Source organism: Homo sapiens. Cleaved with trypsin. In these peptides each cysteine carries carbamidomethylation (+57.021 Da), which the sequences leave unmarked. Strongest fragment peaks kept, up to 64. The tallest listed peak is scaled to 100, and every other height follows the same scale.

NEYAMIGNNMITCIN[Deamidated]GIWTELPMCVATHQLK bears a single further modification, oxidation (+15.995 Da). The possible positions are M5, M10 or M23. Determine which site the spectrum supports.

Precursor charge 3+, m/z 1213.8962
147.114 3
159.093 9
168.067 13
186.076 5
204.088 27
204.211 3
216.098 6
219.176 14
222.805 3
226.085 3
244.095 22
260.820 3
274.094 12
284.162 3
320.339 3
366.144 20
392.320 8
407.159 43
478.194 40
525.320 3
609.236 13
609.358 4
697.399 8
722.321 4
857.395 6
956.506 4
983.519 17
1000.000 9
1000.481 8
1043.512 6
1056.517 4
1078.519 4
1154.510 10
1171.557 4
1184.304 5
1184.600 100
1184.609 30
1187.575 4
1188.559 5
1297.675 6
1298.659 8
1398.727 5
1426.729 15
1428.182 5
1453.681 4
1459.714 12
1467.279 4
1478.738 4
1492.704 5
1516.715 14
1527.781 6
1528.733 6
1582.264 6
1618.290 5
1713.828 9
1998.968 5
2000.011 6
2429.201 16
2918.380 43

Modification at M10 explains b5 at 609.236, y25^2 at 1459.714 and y25 at 2918.380; modification at M5 does not. The modification must be on M10, not on M23, to fit y10 at 1184.600, y12 at 1426.729 and y14 at 1713.828. The peptide is NEYAMIGNNM[Oxidation]ITCIN[Deamidated]GIWTELPMCVATHQLK, with the modification on M10.

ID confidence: 90%
Fragment ions:
m/z 147.114: y1
m/z 159.093: immonium W
m/z 216.098: a2
m/z 226.085: b2-18
m/z 244.095: b2
m/z 407.159: b3
m/z 478.194: b4
m/z 525.320: y4
m/z 609.236: b5
m/z 697.399: y6
m/z 722.321: b6
m/z 956.506: y8
m/z 1000.000: y17^2
m/z 1078.519: y28^3
m/z 1184.600: y10
m/z 1297.675: y11
m/z 1426.729: y12
m/z 1459.714: y25^2
m/z 1527.781: y13
m/z 1713.828: y14
m/z 1998.968: y17
m/z 2918.380: y25